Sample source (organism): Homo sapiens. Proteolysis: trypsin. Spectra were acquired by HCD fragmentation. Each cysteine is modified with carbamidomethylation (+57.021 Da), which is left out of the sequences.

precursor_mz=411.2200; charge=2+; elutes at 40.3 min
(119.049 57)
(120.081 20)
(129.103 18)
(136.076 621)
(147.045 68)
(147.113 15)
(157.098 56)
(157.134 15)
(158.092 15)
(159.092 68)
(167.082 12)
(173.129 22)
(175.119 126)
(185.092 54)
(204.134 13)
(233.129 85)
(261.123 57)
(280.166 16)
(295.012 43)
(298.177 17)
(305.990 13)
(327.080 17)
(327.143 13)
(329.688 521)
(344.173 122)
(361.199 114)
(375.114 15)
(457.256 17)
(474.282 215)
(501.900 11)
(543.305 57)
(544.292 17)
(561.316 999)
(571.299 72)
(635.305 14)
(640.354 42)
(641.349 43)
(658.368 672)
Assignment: YPSLWR, almost certain
Modifications: none; Chemical formula: C40H56N10O9; Calculated mass: 820.4232 Da; Precursor error: +2.8 ppm; Intensity explained: 89%; Cleavages seen: 5 of 5; Organism: Homo sapiens; Order not shown by the fragments: none
What each peak is:
(119.049 57) (unassigned)
(120.081 20) (unassigned)
(129.103 18) (unassigned)
(136.076 621) (imm(Y))
(147.045 68) (unassigned)
(147.113 15) (unassigned)
(157.098 56) (int(PS-CO))
(157.134 15) (unassigned)
(158.092 15) (y(1)-NH3)
(159.092 68) (imm(W))
(167.082 12) (int(PS-H2O))
(173.129 22) (unassigned)
(175.119 126) (y(1))
(185.092 54) (int(PS))
(204.134 13) (unassigned)
(233.129 85) (a(2))
(261.123 57) (b(2))
(280.166 16) (int(PSL-H2O))
(295.012 43) (unassigned)
(298.177 17) (int(PSL))
(305.990 13) (unassigned)
(327.080 17) (unassigned)
(327.143 13) (unassigned)
(329.688 521) (y(5)++)
(344.173 122) (y(2)-NH3)
(361.199 114) (y(2))
(375.114 15) (unassigned)
(457.256 17) (y(3)-NH3)
(474.282 215) (y(3))
(501.900 11) (unassigned)
(543.305 57) (y(4)-H2O)
(544.292 17) (y(4)-NH3)
(561.316 999) (y(4))
(571.299 72) (unassigned)
(635.305 14) (unassigned)
(640.354 42) (y(5)-H2O)
(641.349 43) (unassigned)
(658.368 672) (y(5))